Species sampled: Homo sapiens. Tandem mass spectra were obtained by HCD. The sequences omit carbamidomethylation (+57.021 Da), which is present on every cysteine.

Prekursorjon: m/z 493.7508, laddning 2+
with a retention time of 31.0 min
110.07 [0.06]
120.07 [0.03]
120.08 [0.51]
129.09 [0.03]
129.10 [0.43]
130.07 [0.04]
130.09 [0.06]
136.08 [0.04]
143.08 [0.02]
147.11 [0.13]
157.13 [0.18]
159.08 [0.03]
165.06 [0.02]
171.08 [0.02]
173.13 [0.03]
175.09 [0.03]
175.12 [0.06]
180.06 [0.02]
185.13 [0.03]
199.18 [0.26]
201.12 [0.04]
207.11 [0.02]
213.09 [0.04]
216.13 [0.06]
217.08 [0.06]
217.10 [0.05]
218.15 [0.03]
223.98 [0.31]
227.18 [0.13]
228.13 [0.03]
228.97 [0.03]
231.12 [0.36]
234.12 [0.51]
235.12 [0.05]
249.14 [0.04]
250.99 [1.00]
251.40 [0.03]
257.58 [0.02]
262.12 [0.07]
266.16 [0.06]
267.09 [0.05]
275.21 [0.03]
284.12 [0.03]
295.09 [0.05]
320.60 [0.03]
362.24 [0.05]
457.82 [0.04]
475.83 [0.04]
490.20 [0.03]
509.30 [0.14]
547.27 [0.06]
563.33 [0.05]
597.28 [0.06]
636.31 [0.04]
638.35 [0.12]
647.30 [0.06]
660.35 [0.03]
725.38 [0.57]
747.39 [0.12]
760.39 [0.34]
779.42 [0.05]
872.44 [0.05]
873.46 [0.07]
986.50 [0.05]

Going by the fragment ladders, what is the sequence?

Precursor: m/z 493.7508; charge: 2+; neutral mass: 985.487 Da.

y series, reading in from the C-terminus, initial value water plus a proton (19.018):
y1 147.11: +128.09 = K
y2 275.21: +128.10 = K
y3 362.24: +87.03 = S
y4 509.30: +147.06 = F
y5 638.35: +129.05 = E
y6 725.38: +87.03 = S
y7 872.44: +147.06 = F
From the end of the y ladder to the whole peptide (MH+): 114.05 = N

Matched peptide: NFSEFSKK. Calculated mass: 985.487 Da.

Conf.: almost certain
Assignments: 120.08 [imm(F)] | 129.10 [y1-H2O] | 130.09 [y1-NH3] | 147.11 [y1] | 234.12 [a2] | 262.12 [b2] | 275.21 [y2] | 362.24 [y3] | 509.30 [y4] | 638.35 [y5] | 725.38 [y6] | 872.44 [y7] | 986.50 [parent]